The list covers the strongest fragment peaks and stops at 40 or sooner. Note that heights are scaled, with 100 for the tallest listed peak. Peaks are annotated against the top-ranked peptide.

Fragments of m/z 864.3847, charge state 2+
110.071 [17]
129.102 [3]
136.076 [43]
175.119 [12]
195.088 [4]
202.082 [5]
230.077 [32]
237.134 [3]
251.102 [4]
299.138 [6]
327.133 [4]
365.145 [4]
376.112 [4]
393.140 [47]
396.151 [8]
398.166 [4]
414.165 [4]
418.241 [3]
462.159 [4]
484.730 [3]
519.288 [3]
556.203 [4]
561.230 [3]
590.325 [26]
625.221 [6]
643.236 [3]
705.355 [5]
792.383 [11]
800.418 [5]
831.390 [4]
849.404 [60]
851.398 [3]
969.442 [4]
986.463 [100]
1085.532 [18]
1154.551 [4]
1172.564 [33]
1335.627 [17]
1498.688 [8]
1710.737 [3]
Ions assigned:
y10 986.463
y9 849.404
b3 393.140
immonium Y 136.076
y12 1172.564
b2 230.077
y6 590.325
y11 1085.532
y13 1335.627
immonium H 110.071
y1 175.119
y8 792.383
y14 1498.688
b5-18 625.221
internal YY-28 299.138
a2 202.082
y7 705.355
b3-17 376.112
internal HG 195.088
internal YS 251.102
y9-18 831.390
a3 365.145
y10-17 969.442
internal YYS 414.165
y12-18 1154.551
b4 556.203
internal YY 327.133
y5 519.288
y10-18^2 484.730
b5 643.236
y4 418.241
internal VH 237.134
Match: NDYYSVHGSDATTAAR
Est. probability: 99%
Monoisotopic mass: 1726.7547 Da | Mass error: +0.1 ppm | Bonds covered: 12 of 15 | Neutral mass: 1726.755 Da | Order not fixed by the main ion series: N1-D2, T13-A15

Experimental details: The study covers Spodoptera frugiperda and Trichoplusia ni. Recorded for this sample: strain: Sf21; material: cells; extract: tryptic peptides, high pH reversed-phase prefractionated; method: MaxQuant Andromeda peak list, HCD FTMS. Protein cleavage by trypsin. Fragments with a clear isotope pattern were recalculated as singly charged ions.